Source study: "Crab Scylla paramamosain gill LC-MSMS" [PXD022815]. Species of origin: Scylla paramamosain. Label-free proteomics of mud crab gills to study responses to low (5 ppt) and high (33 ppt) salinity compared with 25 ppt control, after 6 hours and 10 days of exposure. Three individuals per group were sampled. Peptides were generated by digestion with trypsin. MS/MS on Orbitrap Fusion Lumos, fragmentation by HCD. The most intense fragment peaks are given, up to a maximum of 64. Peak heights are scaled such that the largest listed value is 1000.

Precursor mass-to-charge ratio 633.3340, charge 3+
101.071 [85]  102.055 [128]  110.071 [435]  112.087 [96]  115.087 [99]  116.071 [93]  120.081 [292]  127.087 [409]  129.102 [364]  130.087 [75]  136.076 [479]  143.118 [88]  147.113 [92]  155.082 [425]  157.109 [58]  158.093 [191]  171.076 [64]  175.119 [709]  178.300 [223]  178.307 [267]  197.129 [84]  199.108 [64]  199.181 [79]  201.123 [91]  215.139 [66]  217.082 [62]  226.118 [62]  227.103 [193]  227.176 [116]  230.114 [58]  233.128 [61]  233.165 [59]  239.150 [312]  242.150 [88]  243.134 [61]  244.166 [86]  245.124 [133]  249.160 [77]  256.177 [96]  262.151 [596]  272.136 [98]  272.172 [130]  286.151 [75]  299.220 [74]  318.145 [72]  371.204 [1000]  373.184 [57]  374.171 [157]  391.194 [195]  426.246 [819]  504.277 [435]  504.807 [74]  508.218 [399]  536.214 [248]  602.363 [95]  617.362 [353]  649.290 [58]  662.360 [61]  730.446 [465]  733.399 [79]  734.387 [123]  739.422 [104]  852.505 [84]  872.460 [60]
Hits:
1. GPYISEQDRLHSLVQR: 99%
Modified residues: none | Precursor mass error: -0.2 ppm | Intensity explained: 30% | Protein: Laminin subunit beta-1 (O3P69_007682, A0AAW0UY27) | Protein's organism: Scylla paramamosain | Neutral mass: 1896.980 Da
Peak labels: 175.119 [y1 +R] | 602.363 [y5] | 739.422 [y6 +H] | 852.505 [y7 +L] | 504.807 [y8^2+ +R] | 734.387 [y12^2+] | 872.460 [y14^2+ +YI] | 155.082 [b2 +GP] | 318.145 [b3 +Y] | 157.109 [y1-H2O] | 158.093 [y1-NH3] | 286.151 [y2-NH3] | 127.087 [a2] | 101.071 [immonium Q] | 102.055 [immonium E] | 110.071 [immonium H] | 112.087 [immonium R-NH3] | 136.076 [immonium Y]